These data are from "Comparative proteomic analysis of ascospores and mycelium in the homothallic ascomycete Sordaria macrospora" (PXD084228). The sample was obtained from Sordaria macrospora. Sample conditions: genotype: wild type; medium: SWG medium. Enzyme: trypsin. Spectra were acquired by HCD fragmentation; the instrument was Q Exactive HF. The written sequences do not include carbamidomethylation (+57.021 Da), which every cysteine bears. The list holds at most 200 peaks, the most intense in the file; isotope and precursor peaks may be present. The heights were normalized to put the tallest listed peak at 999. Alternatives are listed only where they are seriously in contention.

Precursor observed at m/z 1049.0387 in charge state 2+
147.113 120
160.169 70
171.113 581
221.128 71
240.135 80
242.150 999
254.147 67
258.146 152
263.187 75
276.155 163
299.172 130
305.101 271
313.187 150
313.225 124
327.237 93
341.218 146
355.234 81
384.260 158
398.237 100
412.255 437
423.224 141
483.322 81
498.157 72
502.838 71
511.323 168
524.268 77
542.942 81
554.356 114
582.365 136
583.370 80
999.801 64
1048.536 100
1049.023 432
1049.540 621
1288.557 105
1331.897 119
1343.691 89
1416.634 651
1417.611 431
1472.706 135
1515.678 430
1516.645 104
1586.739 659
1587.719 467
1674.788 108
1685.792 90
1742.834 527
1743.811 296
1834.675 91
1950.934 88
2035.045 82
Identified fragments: 147.113 y1, 276.155 y2, 423.224 y3, 524.268 y4, 1416.634 y12, 1515.678 y13, 1586.739 y14, 1685.792 y15, 1742.834 y16, 171.113 b2, 242.150 b3, 355.234 b4, 412.255 b5, 511.323 b6, 582.365 b7, 1950.934 b19, 258.146 y2-H2O, 327.237 a4, 384.260 a5, 1049.023 parent++, 341.218 int(VALG), 583.370 b7 isotope
First choice: AVALGVAVGSGYLYETTFEK plus a sodium ion in place of a proton (+21.982 Da), site not determined (prob. 0.90)
Neutral mass: 2096.063 Da